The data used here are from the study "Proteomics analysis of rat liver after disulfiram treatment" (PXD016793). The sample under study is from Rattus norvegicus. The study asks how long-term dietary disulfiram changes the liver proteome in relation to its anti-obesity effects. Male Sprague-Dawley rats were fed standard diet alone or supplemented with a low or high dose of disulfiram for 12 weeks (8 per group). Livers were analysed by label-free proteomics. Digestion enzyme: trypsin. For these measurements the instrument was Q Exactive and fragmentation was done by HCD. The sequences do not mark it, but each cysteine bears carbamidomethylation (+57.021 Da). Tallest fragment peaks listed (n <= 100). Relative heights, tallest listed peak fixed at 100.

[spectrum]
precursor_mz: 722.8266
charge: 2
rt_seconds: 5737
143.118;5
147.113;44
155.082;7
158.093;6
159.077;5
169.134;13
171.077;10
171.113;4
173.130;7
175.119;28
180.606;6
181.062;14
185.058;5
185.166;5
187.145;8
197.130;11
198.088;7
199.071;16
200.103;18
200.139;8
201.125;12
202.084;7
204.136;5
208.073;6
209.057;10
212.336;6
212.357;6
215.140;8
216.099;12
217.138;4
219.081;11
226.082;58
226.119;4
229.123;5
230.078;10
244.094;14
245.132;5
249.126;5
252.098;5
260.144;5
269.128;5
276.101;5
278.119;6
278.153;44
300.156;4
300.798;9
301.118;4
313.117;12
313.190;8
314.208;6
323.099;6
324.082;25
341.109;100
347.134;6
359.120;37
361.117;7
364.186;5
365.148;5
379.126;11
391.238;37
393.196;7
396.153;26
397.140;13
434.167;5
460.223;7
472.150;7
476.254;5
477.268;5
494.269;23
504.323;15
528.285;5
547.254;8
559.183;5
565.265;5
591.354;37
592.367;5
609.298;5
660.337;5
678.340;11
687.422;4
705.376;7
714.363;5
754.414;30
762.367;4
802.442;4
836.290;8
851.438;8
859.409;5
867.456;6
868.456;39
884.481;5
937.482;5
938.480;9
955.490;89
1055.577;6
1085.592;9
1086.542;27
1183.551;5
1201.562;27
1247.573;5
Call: ENDMSNYSLLMK
Certainty: secure, 99%
Competing matches: -
Modifications: none | Molecular formula: C60H97N15O22S2 | Theoretical neutral mass: 1443.6374 Da | Precursor mass error: +0.9 ppm | Bonds covered: 10 of 11 | Precursor neutral mass: 1443.639 Da
Fragment annotation:
147.11 y1
173.13 int. SL-CO
201.13 int. SL
202.08 int. SN
216.10 a2
217.14 int. LM-CO
219.08 int. MS
226.08 b2-H2O
230.08 int. ND
244.09 b2
245.13 int. LM
260.14 y2-H2O
278.15 y2
314.21 int. SLL
341.11 b3-H2O
347.13 int. SNY-H2O
359.12 b3
361.12 int. NDM
364.19 int. YSL
365.15 int. SNY
391.24 y3
472.15 b4-H2O
477.27 int. YSLL
504.32 y4
559.18 b5-H2O
591.35 y5
754.41 y6
836.29 b7-H2O
851.44 y7-NH3
868.46 y7
937.48 y8-H2O
955.49 y8
1086.54 y9
1183.55 y10-H2O
1201.56 y10